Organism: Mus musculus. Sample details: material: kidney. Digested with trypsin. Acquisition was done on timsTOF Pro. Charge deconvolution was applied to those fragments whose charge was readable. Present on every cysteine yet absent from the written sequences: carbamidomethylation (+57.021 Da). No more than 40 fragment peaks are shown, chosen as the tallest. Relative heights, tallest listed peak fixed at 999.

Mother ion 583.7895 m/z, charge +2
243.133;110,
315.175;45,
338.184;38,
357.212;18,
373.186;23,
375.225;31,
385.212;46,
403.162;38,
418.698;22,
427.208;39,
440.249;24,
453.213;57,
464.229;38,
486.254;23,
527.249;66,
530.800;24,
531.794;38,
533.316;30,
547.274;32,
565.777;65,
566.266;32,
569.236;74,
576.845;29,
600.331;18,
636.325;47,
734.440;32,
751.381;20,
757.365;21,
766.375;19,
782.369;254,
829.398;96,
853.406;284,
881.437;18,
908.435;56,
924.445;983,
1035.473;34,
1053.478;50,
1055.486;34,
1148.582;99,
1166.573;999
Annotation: 338.18 (y2), 453.21 (y3), 782.37 (y5), 853.41 (y6), 427.21 (y6²⁺), 924.45 (y7), 1053.48 (y8), 527.25 (y8²⁺), 243.13 (b2), 385.21 (b4), 829.40 (b7), 418.70 (y6-NH3²⁺), 1035.47 (y8-H2O), 357.21 (a4), 1166.57 (precursor), 486.25 (internal EAAK[+86.0368])
Candidate: LEAAK[+86.0368]DDYR - 0.90
Modifications: hydroxyisobutyrylation on K5; Error: +2.5 ppm; Bond coverage: 6 of 8; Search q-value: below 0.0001; Neutral mass: 1165.564 Da; Stretches of unproven order: K5-D6, Y8-R9